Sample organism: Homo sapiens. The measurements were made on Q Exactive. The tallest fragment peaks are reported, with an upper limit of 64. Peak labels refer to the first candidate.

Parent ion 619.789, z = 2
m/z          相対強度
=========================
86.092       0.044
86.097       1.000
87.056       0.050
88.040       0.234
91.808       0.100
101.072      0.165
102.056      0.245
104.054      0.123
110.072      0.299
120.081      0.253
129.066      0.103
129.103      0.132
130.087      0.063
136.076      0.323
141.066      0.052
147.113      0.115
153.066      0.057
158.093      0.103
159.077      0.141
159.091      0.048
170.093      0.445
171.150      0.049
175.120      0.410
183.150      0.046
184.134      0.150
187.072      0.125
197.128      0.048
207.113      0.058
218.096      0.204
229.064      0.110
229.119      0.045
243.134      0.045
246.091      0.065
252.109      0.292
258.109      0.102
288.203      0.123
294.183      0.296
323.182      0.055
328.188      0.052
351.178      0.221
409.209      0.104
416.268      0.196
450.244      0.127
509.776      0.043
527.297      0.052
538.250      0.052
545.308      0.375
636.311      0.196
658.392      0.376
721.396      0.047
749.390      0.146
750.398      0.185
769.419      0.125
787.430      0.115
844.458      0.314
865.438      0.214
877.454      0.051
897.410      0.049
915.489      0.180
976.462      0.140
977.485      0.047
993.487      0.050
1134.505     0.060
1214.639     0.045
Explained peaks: 175.120 is y1, 288.203 is y2, 416.268 is y3, 545.308 is y4, 658.392 is y5, 787.430 is y6, 158.093 is y1-NH3, 527.297 is y4-H2O, 769.419 is y6-H2O, 86.097 is immonium L/I, 101.072 is immonium Q, 102.056 is immonium E
Call: (+42.01)-ES(+79.97)LELEQIR, probability 0.98
PTMs: acetylation on the N-terminus and phosphorylation on S2; Theoretical neutral mass: 1237.5591 Da; Backbone bonds with an ion: 6 of 8; Order not shown by the fragments: E1-L3
Likely co-fragmented peptide: NMQDLVEDFK (2+, m/z 619.79): 147.113 is y1, 246.091 is b2, 294.183 is y2, 409.209 is y3, 538.250 is y4, 750.398 is y6, 865.438 is y7, 993.487 is y8